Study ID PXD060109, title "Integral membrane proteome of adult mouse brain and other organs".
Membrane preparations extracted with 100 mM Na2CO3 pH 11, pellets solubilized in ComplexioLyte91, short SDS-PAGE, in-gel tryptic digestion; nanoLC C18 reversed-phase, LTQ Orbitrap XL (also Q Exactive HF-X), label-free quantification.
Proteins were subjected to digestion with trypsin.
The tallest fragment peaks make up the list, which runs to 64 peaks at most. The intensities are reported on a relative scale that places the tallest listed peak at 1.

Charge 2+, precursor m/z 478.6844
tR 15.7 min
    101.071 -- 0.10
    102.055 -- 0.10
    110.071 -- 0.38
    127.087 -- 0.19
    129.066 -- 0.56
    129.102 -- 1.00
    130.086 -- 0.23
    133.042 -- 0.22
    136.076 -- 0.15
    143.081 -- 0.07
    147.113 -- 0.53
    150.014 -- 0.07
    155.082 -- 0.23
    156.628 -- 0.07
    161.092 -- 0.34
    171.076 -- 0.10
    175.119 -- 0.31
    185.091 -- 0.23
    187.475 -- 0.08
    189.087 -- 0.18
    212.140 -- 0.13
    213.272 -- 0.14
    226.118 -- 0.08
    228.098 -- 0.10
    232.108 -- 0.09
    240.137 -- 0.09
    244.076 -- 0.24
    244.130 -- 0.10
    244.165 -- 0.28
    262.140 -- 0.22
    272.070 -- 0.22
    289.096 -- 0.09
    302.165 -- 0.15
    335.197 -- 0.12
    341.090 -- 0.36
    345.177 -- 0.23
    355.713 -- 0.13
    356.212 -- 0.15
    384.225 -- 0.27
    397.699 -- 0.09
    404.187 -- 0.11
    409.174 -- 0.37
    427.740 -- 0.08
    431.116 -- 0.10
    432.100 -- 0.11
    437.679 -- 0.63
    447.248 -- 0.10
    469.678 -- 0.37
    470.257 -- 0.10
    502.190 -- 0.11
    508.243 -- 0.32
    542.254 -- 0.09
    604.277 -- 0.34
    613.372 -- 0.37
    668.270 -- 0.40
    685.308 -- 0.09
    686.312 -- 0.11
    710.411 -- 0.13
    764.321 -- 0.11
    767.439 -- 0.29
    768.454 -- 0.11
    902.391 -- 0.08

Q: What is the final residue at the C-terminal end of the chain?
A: Lysine, symbol K.

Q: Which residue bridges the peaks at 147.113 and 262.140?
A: The spacing comes out at 115.027. That corresponds to aspartate (D), residue mass 115.027.

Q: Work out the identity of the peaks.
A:
147.113: y1 +K
262.140: y2 +D
409.174: y3 +M[Oxidation]
508.243: y4 +V
668.270: y5 +C[Carbamidomethyl]
289.096: b2 +QC[Carbamidomethyl]
129.102: y1-H2O
130.086: y1-NH3
244.130: y2-H2O
345.177: y3-CH4SO
604.277: y5-CH4SO
272.070: b2-NH3
431.116: b3-H2O
432.100: b3-NH3
101.071: a1
469.678: precursor-H2O++
133.042: Imm-C(cam)

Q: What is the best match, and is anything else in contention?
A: QC[Carbamidomethyl]C[Carbamidomethyl]VM[Oxidation]DK
Confidence: near certain, 99%

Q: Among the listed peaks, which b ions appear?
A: b2.

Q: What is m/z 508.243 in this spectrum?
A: Identity of m/z 508.243: y4 - the last 4 residues (VMDK), charge 1+.